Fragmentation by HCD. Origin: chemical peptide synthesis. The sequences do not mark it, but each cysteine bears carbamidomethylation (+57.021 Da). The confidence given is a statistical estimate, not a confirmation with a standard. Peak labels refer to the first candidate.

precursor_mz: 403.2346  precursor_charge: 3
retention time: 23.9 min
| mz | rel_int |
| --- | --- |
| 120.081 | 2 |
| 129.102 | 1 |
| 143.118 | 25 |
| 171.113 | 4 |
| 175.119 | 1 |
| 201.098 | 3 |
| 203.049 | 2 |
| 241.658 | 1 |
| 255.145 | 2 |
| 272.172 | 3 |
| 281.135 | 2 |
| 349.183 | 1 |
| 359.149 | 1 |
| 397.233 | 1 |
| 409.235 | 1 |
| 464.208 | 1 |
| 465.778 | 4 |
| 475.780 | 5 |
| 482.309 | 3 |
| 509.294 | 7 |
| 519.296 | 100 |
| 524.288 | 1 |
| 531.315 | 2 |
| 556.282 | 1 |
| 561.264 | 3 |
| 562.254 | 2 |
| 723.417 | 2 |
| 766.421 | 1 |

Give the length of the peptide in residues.
Number of residues: 12.

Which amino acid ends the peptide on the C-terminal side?
R (arginine).

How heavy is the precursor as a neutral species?
In daltons, 1206.682, from (m/z − 1.00728) × 3.

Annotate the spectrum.
175.12 → y1 +R
272.17 → y2 +P
482.31 → y4 +PL
241.66 → y4 2+
723.42 → y7 +GPS
475.78 → y9 2+ +AR
519.30 → y10 2+ +S
171.11 → b2 +GI
255.15 → y2-NH3
143.12 → a2
397.23 → prec-H2O 3+

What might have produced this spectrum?
GISARGPSPLPR
Estimated probability: 99%

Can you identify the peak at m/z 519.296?
The ion at m/z 519.296 is y10 2+, corresponding to the last 10 residues (SARGPSPLPR), charge 2+.

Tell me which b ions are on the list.
b2.

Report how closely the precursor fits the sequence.
The computed m/z is 403.2350; the error is therefore -1.1 ppm.

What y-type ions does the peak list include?
y1, y2, y4, y7, y9 and y10.